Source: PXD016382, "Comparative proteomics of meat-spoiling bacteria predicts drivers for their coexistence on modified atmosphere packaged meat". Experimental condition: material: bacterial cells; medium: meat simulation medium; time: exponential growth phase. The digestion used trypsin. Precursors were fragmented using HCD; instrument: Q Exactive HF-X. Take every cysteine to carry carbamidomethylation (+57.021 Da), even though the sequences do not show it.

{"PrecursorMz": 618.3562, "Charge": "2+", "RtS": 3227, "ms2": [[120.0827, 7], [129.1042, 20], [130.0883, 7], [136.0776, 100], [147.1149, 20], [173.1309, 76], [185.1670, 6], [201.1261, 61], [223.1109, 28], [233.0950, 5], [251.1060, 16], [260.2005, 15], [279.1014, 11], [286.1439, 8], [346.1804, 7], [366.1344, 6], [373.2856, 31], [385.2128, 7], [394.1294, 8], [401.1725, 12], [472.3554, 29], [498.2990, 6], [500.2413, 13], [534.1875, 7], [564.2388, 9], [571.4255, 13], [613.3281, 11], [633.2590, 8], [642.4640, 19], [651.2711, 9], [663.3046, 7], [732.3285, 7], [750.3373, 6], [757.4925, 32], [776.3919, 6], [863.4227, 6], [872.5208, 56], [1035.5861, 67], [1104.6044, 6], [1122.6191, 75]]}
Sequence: ISYDDAVVLLK - near certain, 99%
Matched intensity: 88%; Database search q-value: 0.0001; Source protein: Asparagine--tRNA ligase (asnS, A0AAW8RH71)
Peak identities: 136.08 (imm. Y); 173.13 (a2+); 1122.62 (y10+); 1035.59 (y9+); 201.13 (b2+); 872.52 (y8+); 757.49 (y7+); 373.29 (y3+); 472.36 (y4+); 223.11 (internal SY-CO); 129.10 (y1-H2O+); 147.11 (y1+); 642.46 (y6+); 251.11 (internal SY); 260.20 (y2+); 571.43 (y5+); 401.17 (internal DDAV); 279.10 (internal YD); 394.13 (internal YDD); 286.14 (internal DAV); 385.21 (internal DAVV); 346.18 (b3-H2O+); 130.09 (y1-NH3+); 863.42 (b8+); 366.13 (internal SYD); 1104.60 (y10-H2O+); 233.10 (internal SY-H2O)